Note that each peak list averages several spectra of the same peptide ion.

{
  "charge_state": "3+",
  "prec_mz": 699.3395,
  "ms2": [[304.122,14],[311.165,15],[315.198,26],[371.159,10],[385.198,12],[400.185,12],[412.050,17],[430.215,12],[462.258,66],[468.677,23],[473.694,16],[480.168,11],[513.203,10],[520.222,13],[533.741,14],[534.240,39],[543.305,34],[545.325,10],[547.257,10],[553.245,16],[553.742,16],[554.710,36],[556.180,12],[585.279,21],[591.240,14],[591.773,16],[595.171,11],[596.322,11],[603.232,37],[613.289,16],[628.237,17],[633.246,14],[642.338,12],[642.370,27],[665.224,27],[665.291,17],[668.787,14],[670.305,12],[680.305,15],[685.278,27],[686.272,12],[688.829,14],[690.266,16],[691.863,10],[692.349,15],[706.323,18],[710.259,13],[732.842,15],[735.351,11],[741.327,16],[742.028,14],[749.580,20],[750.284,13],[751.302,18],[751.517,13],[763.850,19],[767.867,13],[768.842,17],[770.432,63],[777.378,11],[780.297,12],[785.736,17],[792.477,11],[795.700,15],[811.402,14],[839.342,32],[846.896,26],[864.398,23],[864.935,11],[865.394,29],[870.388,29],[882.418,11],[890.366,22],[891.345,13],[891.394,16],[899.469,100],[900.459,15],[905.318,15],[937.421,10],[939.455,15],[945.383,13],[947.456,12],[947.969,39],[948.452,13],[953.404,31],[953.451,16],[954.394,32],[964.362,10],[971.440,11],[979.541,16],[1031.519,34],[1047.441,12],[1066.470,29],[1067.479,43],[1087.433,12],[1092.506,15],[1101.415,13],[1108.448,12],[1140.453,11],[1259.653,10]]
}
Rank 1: AMTDKYENLMEAGVIDPAK (near certain)
PTMs: none
Theoretical neutral mass: 2094.9966 Da
Order taken from the database: A1-M2, D4-K5, Y6-E7, A12-G13, P17-K19
Explained peaks:
304.122 b3
315.198 y3
385.198 internal GVID
430.215 y4
468.677 b8-NH3++
533.741 b9++
543.305 y5
547.257 b5
642.370 y6
768.842 b14-NH3++
770.432 y8
839.342 b7
891.394 b16++
899.469 y9
900.459 y9 iso1
947.456 y17++
953.404 b8
954.394 b8 iso1
1066.470 b9

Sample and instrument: The sample analysed here came from Zea mays. Fragmentation type: CID.